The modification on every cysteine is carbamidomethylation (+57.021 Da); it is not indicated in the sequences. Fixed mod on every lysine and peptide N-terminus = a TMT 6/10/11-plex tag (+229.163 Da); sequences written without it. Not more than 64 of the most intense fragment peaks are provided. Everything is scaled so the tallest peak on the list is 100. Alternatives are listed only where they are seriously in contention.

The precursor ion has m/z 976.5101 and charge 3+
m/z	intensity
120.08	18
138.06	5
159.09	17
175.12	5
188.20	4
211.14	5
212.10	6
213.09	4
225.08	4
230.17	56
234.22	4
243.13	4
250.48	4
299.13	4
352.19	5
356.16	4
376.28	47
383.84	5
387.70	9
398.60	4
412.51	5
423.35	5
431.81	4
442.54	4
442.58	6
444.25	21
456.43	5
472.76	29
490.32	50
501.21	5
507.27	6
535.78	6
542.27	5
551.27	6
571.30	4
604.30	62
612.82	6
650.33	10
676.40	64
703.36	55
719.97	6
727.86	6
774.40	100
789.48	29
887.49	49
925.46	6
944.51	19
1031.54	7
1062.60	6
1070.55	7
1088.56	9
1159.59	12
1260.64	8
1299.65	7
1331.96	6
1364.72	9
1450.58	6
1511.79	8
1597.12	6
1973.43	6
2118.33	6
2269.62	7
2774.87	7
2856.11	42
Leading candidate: GAMDVALGSGATGVFTNSSWLWNK
Confidence: 0.99
Competing matches: none
Modifications: only the fixed ones
Elemental formula: C126[13C]8H205N31[15N]2O38S
Calculated monoisotopic mass: 2926.5053 Da
Precursor error: +1.1 ppm
Intensity explained: 66%
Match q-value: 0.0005
Species: Homo sapiens
Explained peaks:
  376.28 y1
  490.32 y2
  676.40 y3
  789.48 y4
  1062.60 y6
  1364.72 y9
  1511.79 y10
  604.30 b4
  703.36 b5
  774.40 b6
  887.49 b7
  944.51 b8
  1031.54 b9
  1088.56 b10
  1070.55 b10-H2O
  1299.65 b13-H2O
  120.08 F immonium
  159.09 W immonium
  230.17 whole tag

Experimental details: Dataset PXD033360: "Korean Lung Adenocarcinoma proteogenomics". Organism of origin: Homo sapiens. Sample conditions: material: lung tissue; clinical group: never-smoker lung adenocarcinoma without EGFR or ALK alteration; extract: tryptic peptides, high-pH reversed-phase fraction, global proteome; fraction: 22. Proteins were cut into peptides with trypsin. Fragment spectra were generated by HCD and measured on Q Exactive.